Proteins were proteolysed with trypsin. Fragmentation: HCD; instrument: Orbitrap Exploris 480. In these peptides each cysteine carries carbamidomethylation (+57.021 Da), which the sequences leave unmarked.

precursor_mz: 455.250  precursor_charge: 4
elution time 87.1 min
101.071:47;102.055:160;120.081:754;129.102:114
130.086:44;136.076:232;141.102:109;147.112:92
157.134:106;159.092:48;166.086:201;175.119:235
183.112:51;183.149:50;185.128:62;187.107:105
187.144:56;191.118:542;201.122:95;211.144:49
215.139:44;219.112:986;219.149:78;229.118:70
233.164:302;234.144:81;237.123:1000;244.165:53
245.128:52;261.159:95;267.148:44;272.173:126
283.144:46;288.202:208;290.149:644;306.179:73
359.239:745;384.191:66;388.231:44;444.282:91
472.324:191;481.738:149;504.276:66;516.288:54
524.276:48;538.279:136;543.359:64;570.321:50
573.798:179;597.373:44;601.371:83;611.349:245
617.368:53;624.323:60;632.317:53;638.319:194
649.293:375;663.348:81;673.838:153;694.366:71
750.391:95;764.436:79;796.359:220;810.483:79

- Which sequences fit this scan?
  DLVERHPDIAEALAIR
Estimated confidence: firm, 99%

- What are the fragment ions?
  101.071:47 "unassigned";102.055:160 "imm. E";120.081:754 "unassigned";129.102:114 "unassigned"
130.086:44 "unassigned";136.076:232 "unassigned";141.102:109 "unassigned";147.112:92 "unassigned"
157.134:106 "unassigned";159.092:48 "unassigned";166.086:201 "unassigned";175.119:235 "y1"
183.112:51 "unassigned";183.149:50 "unassigned";185.128:62 "unassigned";187.107:105 "unassigned"
187.144:56 "unassigned";191.118:542 "unassigned";201.122:95 "a2";211.144:49 "unassigned"
215.139:44 "unassigned";219.112:986 "unassigned";219.149:78 "unassigned";229.118:70 "b2"
233.164:302 "unassigned";234.144:81 "unassigned";237.123:1000 "unassigned";244.165:53 "unassigned"
245.128:52 "unassigned";261.159:95 "unassigned";267.148:44 "unassigned";272.173:126 "unassigned"
283.144:46 "unassigned";288.202:208 "y2";290.149:644 "unassigned";306.179:73 "unassigned"
359.239:745 "y3";384.191:66 "unassigned";388.231:44 "unassigned";444.282:91 "unassigned"
472.324:191 "y4";481.738:149 "b8 2+";504.276:66 "unassigned";516.288:54 "unassigned"
524.276:48 "unassigned";538.279:136 "b9 2+";543.359:64 "y5";570.321:50 "unassigned"
573.798:179 "b10 2+";597.373:44 "unassigned";601.371:83 "unassigned";611.349:245 "unassigned"
617.368:53 "unassigned";624.323:60 "unassigned";632.317:53 "unassigned";638.319:194 "b11 2+"
649.293:375 "unassigned";663.348:81 "unassigned";673.838:153 "b12 2+";694.366:71 "unassigned"
750.391:95 "b6";764.436:79 "unassigned";796.359:220 "unassigned";810.483:79 "unassigned"